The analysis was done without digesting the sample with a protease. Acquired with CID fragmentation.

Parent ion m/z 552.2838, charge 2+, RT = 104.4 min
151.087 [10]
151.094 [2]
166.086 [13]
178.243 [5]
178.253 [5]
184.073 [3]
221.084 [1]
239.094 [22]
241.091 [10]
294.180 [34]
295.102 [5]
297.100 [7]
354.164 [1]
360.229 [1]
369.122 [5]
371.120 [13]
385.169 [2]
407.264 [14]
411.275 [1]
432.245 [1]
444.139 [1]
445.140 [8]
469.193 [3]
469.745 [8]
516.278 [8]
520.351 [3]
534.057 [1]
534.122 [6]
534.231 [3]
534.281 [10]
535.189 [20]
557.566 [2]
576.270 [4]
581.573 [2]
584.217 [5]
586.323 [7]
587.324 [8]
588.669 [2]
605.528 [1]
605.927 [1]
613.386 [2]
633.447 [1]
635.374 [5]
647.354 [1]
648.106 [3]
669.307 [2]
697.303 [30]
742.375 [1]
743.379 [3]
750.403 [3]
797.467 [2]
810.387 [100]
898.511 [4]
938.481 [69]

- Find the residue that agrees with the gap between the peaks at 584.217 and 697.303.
  Difference 113.086, in line with leucine or isoleucine (L/I) (residue mass 113.084).

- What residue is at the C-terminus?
  Residue: phenylalanine (F).

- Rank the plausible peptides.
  {"(pyro)-QELDDILKF": 0.99}

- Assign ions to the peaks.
  y1 at 166.086 | y2 at 294.180 | y3 at 407.264 | y4 at 520.351 | y5 at 635.374 | y6 at 750.403 | y7^2 at 432.245 | b3 at 354.164 | b4 at 469.193 | b5 at 584.217 | b6 at 697.303 | b7 at 810.387 | b8 at 938.481 | b8^2 at 469.745 | a6 at 669.307